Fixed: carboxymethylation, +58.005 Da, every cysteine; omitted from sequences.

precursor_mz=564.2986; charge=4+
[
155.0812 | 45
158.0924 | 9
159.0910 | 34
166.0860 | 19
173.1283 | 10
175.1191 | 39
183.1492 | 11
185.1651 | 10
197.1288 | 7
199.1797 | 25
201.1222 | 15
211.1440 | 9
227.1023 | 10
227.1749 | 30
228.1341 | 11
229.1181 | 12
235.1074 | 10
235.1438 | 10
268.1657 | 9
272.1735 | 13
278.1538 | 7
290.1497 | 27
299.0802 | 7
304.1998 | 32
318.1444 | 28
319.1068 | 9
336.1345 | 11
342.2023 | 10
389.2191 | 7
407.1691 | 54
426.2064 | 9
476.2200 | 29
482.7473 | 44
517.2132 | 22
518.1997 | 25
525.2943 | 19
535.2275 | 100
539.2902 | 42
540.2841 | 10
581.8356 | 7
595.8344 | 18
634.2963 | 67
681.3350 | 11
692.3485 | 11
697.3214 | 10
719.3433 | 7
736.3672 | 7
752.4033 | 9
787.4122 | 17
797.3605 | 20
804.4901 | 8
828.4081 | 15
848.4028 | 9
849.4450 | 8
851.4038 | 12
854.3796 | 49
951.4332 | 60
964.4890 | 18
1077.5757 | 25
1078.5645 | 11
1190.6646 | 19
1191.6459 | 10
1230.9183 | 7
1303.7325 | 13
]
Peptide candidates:
  HCKPLVDILILPGYVQACR	0.99
Chemical formula: C101H164N26O28S2
Calculated monoisotopic mass: 2253.1650 Da
Error: +0.1 ppm
Share of listed intensity explained: 69%
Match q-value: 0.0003
Neutral mass: 2253.165 Da
Specificity: one end was not made by the enzyme
Residues the ladder does not order: H1-C2, K3-D7
Explained peaks: y1 (175.1191), y2 (336.1345), y3 (407.1691), y4 (535.2275), y5 (634.2963), y6 (797.3605), y7 (854.3796), y8 (951.4332), y8^2 (476.2200), b2 (299.0802), b7 (851.4038), b7^2 (426.2064), b8 (964.4890), b8^2 (482.7473), b9 (1077.5757), b9^2 (539.2902), b10 (1190.6646), b10^2 (595.8344), b11 (1303.7325), y1-NH3 (158.0924), y2-NH3 (319.1068), y4-NH3 (518.1997), int. PG (155.0812), int. PL-CO (183.1492), int. IL-CO (199.1797), int. DI-CO (201.1222), int. PL (211.1440), int. IL (227.1749), int. VQ (228.1341), int. DI (229.1181), int. LPG (268.1657), int. PGY (318.1444), int. DIL (342.2023)

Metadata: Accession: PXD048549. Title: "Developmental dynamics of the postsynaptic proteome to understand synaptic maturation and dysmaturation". The study's record names Callithrix jacchus and Mus musculus. Recorded for this sample: health: normal; time: adult; extract: postsynaptic density fraction. Protease: trypsin. MS instrument: Q Exactive HF-X | fragmentation: HCD.